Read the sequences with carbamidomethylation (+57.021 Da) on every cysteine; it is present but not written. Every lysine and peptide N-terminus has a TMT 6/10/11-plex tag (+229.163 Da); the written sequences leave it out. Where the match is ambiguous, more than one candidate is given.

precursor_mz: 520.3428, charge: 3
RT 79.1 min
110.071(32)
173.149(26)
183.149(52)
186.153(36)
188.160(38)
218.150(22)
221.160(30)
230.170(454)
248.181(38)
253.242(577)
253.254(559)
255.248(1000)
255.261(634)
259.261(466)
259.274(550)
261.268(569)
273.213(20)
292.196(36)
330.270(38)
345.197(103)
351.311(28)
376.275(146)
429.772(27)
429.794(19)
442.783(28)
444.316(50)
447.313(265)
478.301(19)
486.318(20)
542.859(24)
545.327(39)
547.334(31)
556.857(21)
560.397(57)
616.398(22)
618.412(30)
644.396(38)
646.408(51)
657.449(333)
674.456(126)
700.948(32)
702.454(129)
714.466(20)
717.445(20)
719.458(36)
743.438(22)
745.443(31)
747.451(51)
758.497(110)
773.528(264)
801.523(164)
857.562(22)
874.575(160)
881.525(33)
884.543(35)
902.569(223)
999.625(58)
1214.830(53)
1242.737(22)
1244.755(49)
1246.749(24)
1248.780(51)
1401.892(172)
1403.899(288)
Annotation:
- 376.28: y(1)
- 447.31: y(2)
- 560.40: y(3)
- 657.45: y(4)
- 758.50: y(5)
- 857.56: y(6)
- 1214.83: y(7)
- 345.20: b(1)
- 702.45: b(2)
- 801.52: b(3)
- 902.57: b(4)
- 999.63: b(5)
- 556.86: b(6)²⁺
- 442.78: b(4)-H2O²⁺
- 674.46: a(2)
- 773.53: a(3)
- 874.58: a(4)
- 230.17: cleaved tag
Potential peptides:
1. DKVTPIAK 0.99
Modifications: only the fixed ones
Mass error: +0.2 ppm
Intensity explained: 31%
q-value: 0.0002
Observed mass: 1558.007 Da
Residues the ladder does not order: none

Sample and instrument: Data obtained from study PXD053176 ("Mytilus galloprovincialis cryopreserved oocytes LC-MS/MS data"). The origin of the sample is Mytilus galloprovincialis. Experimental condition: material: oocytes; multiplexed conditions: seawater control, DMSO 1.5 M, ethylene glycol 1.5 M, each cryoprotectant with flash freezing or monitored slow freezing; fraction: 6. The protease here was trypsin. The instrument used was LTQ Orbitrap Elite.